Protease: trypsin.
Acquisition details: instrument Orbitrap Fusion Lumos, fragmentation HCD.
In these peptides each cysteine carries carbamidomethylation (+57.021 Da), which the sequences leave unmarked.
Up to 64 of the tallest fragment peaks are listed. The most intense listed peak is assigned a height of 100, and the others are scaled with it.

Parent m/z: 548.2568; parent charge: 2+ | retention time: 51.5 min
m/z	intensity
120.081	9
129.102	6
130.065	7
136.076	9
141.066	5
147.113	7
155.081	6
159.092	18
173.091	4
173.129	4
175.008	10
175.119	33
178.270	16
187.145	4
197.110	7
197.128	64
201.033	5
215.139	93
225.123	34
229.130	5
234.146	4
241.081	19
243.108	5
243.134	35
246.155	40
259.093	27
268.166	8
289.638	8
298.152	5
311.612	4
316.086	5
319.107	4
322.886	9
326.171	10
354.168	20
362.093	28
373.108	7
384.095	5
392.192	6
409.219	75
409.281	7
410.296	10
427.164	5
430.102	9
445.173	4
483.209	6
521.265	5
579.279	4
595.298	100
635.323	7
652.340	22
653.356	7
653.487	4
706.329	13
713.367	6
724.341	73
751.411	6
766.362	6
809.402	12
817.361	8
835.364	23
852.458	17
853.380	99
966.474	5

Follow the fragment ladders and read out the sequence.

Neutral precursor mass: 1094.499 Da, from m/z 548.2568 at charge 2+.

y series, read from the C-terminus, starting from water plus a proton (19.018):
y1 175.119: +156.101 = R
y2 246.155: +71.036 = A
y3 409.219: +163.064 = Y
y4 595.298: +186.079 = W
y5 724.341: +129.043 = E
y6 853.380: +129.039 = E
y7 966.474: +113.094 = L/I
Delta mass, final y ion to intact peptide (MH+): 129.03 = E

The matched sequence, ELEEWYAR, has a theoretical mass of 1094.503 Da. The masses do not tell L from I, so that choice is not read from the ladders.

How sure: firm
Annotated peaks: 136.08 imm(Y); 159.09 imm(W); 175.12 y1; 215.14 a2; 225.12 b2-H2O; 229.13 y2-NH3; 241.08 EE-H2O internal; 243.13 b2; 246.16 y2; 259.09 EE internal; 289.64 y4-NH3²⁺; 298.15 y4²⁺; 354.17 b3-H2O; 392.19 y3-NH3; 409.22 y3; 427.16 EEW-H2O internal; 445.17 EEW internal; 483.21 b4-H2O; 595.30 y4; 706.33 y5-H2O; 724.34 y5; 835.36 y6-H2O; 853.38 y6; 966.47 y7